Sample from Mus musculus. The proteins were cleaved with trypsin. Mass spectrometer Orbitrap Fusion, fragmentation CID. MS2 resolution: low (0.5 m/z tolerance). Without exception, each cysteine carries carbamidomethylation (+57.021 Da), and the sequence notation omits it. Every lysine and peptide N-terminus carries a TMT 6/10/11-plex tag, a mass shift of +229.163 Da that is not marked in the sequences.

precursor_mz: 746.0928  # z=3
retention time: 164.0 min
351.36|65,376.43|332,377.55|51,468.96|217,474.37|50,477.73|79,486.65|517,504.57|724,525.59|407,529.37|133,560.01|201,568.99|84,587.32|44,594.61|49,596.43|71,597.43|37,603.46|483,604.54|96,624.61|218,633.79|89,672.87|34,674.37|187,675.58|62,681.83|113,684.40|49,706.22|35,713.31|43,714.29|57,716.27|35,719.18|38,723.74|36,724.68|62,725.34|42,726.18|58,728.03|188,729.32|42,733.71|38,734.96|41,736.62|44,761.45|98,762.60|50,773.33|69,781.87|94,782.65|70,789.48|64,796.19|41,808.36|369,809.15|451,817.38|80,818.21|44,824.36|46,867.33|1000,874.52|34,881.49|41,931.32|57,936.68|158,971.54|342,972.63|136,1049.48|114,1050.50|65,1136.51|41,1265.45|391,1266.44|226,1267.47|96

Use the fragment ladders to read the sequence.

Precursor (3+) at m/z 746.0928: neutral mass 2235.257 Da.

y series, reading in from the C-terminus, initial value water plus a proton (19.018):
y1 376.43: +357.41 = K(+229.16)
y2 504.57: +128.14 = Q
y3 603.46: +98.89 = V
y4 674.37: +70.91 = A
y5 761.45: +87.08 = S
y6 874.52: +113.07 = L/I
y7 971.54: +97.02 = P
End of the y ladder to MH+: 1264.72 = a gap, not read here

The b ions, taken from the N-terminus, build up from a proton (1.007):
b 529.37: +528.36 = a gap consistent with L/I + W, after taking off the terminal +229.16
b 789.48: +260.11 = a gap consistent with E + M, or F + L/I, or L/I + M(+15.99), or P + Y
b 936.68: +147.20 = F
b 1049.48: +112.80 = L/I
b 1136.51: +87.03 = S
b 1265.45: +128.94 = E

The steps fix [528.36 Da][260.11 Da]FLSEPLSAVQK, where a mass stands for residues that they leave open. L is written for L/I.

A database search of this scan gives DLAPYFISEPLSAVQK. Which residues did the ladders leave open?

- (tmt)-DLA: calculated 528.311, observed 528.36
- PY: calculated 260.116, observed 260.11
Peptide mass: 2235.256 Da (calculated).

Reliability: high
Matched peaks:
376.43,y1
377.55,y1+i
468.96,b6^2
486.65,y7^2
504.57,y2
525.59,b7^2
529.37,b3
560.01,b8-H2O^2
568.99,b8^2
594.61,y9^2
603.46,y3
604.54,y3+i
624.61,b9-H2O^2
633.79,b9^2
674.37,y4
681.83,b10^2
724.68,y11^2
761.45,y5
762.60,y5+i
781.87,b12^2
789.48,b5
808.36,b13-H2O^2
817.38,b13^2
867.33,b14^2
874.52,y6
936.68,b6
971.54,y7
972.63,y7+i
1049.48,b7
1050.50,b7+i
1136.51,b8
1265.45,b9
1266.44,b9+i